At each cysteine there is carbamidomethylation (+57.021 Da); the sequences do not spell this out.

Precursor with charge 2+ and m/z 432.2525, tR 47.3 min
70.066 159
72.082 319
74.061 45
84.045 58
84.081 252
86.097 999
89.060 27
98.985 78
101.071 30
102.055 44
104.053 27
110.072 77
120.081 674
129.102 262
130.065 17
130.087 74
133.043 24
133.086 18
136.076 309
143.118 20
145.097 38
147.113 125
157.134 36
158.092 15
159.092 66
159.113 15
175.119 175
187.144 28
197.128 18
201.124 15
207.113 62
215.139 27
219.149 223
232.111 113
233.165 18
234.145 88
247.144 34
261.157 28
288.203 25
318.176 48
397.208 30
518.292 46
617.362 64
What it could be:
1) FVVSLGNK - high
PTMs: none; Molecular formula: C40H66N10O11; Calculated mass: 862.4913 Da; Matched intensity: 65%; Bonds covered: 5 of 7; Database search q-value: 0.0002; Observed mass: 862.490 Da
Ion assignments: 147.113: y(1); 261.157: y(2); 318.176: y(3); 518.292: y(5); 617.362: y(6); 247.144: b(2); 129.102: y(1)-H2O; 130.087: y(1)-NH3; 219.149: a(2); 201.124: int. SL; 72.082: immonium V; 84.081: immonium K-NH3; 86.097: immonium L/I; 120.081: immonium F

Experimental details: In terms of species, the sample is from Arabidopsis thaliana. The sample: strain: Col-0; material: roots; treatment: naphthyl acetic acid; dose: 5 µM; time: 3 days after treatment (17 days growth); medium: 0.3x Murashige and Skoog, 1% sucrose, liquid; extract: anti-GFP co-immunoprecipitation of crosslinked microsomes. The proteins had been digested by trypsin. Spectra from Q Exactive.